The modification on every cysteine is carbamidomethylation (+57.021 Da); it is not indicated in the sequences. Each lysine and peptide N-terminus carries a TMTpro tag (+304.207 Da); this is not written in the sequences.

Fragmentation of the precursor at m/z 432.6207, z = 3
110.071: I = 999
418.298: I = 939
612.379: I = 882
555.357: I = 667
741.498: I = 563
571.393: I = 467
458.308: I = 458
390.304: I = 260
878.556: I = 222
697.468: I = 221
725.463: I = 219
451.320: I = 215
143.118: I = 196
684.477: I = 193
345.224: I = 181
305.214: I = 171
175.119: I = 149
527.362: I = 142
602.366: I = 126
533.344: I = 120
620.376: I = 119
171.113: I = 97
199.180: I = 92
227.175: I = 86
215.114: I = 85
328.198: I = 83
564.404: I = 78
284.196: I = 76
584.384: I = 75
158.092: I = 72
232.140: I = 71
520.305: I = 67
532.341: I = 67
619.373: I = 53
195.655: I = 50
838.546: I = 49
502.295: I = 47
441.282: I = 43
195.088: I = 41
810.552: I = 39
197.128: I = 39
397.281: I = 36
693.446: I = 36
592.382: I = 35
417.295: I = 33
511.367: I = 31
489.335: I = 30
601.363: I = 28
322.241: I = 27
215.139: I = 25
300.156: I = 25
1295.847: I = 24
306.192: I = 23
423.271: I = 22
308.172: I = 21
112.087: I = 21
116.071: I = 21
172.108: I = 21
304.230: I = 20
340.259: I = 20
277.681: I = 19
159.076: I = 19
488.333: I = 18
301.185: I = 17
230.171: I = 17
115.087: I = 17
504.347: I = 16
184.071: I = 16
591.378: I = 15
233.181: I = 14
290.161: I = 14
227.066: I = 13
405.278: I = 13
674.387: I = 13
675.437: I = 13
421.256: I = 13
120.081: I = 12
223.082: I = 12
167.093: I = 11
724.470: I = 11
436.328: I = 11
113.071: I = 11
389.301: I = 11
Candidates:
- IHGLILLGR	0.99
PTMs: only the fixed ones | Precursor error: -0.5 ppm | Bond coverage: 8 of 8 | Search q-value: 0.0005 | Protein: E3 ubiquitin-protein ligase HERC2 (Herc2, A0A0G2JUC9) | Precursor neutral mass: 1294.840 Da | Order not shown by the fragments: none
Fragment annotation:
110.071: immonium H
112.087: immonium R-NH3
143.118: GL-CO internal
158.092: y1-NH3
167.093: HG-CO internal
171.113: GL internal
175.119: y1
195.088: HG internal
199.180: LI-CO internal
215.114: y2-NH3
227.175: LI internal
232.140: y2
284.196: GLI internal
305.214: whole tag
308.172: HGL internal
328.198: y3-NH3
340.259: LIL internal
345.224: y3
390.304: a1
397.281: GLIL internal
418.298: b1
421.256: HGLI internal
441.282: y4-NH3
458.308: y4
527.362: a2
555.357: b2
571.393: y5
584.384: a3
612.379: b3
684.477: y6
697.468: a4
724.470: y7-NH3
725.463: b4
741.498: y7
810.552: a5
838.546: b5
878.556: y8
1295.847: prec

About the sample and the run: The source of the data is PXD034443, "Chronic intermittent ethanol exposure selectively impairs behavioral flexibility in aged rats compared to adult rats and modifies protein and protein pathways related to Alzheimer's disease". The specimen is from Rattus norvegicus. Sample conditions: material: hippocampus; time: aged (70 weeks old at start); tmt mix: ethanol gavage and water gavage rats; fraction: 1. Peptides were produced with trypsin as the protease. Run on Q Exactive HF.